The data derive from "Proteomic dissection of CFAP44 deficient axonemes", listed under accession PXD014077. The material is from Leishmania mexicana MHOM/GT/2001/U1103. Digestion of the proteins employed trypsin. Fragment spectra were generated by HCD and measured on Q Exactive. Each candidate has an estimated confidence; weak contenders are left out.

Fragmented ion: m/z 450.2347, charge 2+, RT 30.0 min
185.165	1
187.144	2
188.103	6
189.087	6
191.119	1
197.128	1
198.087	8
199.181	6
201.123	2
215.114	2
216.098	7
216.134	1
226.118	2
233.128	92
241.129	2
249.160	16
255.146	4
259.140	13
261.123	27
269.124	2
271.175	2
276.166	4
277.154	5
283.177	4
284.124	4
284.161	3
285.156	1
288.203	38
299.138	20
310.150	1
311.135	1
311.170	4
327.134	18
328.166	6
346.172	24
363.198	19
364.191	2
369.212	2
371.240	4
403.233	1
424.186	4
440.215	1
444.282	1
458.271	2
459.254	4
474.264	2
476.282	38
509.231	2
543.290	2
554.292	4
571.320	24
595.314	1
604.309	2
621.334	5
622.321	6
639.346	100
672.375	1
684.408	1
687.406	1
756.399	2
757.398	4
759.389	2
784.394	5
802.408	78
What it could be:
1) PYYISTR [99%]
Calculated mass: 898.4549 Da
Precursor mass error: -0.0 ppm
Share of listed intensity explained: 75%
Neutral mass: 898.455 Da
Stretches of unproven order: T6-R7
Annotated peaks:
189.09 → int. ST
201.12 → int. IS
233.13 → a2
249.16 → int. YI-CO
259.14 → y2-NH3
261.12 → b2
276.17 → y2
277.15 → int. YI
299.14 → int. YY-CO
311.17 → y5-H2O++
327.13 → int. YY
346.17 → y3-NH3
363.20 → y3
424.19 → b3
440.22 → int. YYI
458.27 → y4-H2O
459.25 → y4-NH3
476.28 → y4
621.33 → y5-H2O
622.32 → y5-NH3
639.35 → y5
784.39 → y6-H2O
802.41 → y6